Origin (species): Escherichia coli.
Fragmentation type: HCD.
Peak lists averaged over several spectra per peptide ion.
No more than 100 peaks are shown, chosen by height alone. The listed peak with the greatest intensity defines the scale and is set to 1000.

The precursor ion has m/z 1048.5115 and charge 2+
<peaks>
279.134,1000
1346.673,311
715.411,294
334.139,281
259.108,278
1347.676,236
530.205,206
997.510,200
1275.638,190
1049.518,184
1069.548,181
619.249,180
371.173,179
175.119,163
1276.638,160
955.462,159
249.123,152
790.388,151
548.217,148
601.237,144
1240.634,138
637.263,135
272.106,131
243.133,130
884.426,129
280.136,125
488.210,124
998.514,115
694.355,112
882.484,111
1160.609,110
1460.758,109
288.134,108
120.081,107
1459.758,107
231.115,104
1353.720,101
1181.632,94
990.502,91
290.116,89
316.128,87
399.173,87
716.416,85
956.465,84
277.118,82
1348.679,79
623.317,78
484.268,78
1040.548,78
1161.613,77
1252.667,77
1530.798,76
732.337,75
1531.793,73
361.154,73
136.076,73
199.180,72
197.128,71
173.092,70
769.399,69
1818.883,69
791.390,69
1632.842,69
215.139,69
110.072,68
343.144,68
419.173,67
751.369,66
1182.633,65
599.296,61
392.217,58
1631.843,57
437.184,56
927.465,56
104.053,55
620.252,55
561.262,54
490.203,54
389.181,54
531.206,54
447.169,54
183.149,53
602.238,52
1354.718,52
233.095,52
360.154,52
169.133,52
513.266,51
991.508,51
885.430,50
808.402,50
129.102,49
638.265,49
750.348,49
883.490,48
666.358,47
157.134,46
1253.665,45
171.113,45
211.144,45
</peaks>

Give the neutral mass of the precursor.
The calculation (m/z − 1.00728) × 2 returns 2095.008 Da.

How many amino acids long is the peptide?
Length: 20 residues.

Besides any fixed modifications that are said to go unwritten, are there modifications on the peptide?
Yes. Mods: deamidation on N9.

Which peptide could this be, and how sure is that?
EFGMTAIAN[Deamidated]GISLHGGFLPY [0.99]

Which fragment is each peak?
- y2, 279.134
- y13, 1346.673
- b3, 334.139
- b2-18, 259.108
- y13+i, 1347.676
- y12, 1275.638
- b6-18, 619.249
- y12+i, 1276.638
- a2, 249.123
- y7, 790.388
- b5-18, 548.217
- b6, 637.263
- internal GMT-18, 272.106
- y2+i, 280.136
- y11, 1160.609
- y14+i, 1460.758
- imm. F, 120.081
- y14, 1459.758
- y9, 990.502
- internal GMT, 290.116
- b3-18, 316.128
- internal HGGF, 399.173
- b2, 277.118
- y13+2i, 1348.679
- y11+i, 1161.613
- y15, 1530.798
- b7-18, 732.337
- y15+i, 1531.793
- internal GMTA, 361.154
- imm. Y, 136.076
- internal TA, 173.092
- y7+i, 791.390
- y16+i, 1632.842
- imm. H, 110.072
- y3, 392.217
- y16, 1631.843
- internal FGMT, 437.184
- imm. M, 104.053
- b6-18+i, 620.252
- b4-18, 447.169
- internal LP-28, 183.149
- internal MT, 233.095
- y9+i, 991.508
- b6+i, 638.265
- b7, 750.348
- internal GI, 171.113
- internal LP, 211.144

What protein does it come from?
Transketolase 1 (tktA, P27302), residues 411 to 430.

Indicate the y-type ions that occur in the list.
y2, y3, y7, y9, y11, y12, y13, y14, y15 and y16.

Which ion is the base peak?
m/z 279.134: y2, the last 2 residues (PY), charge 1+.

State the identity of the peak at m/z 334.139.
Identity of m/z 334.139: b3 - the first 3 residues (EFG), charge 1+.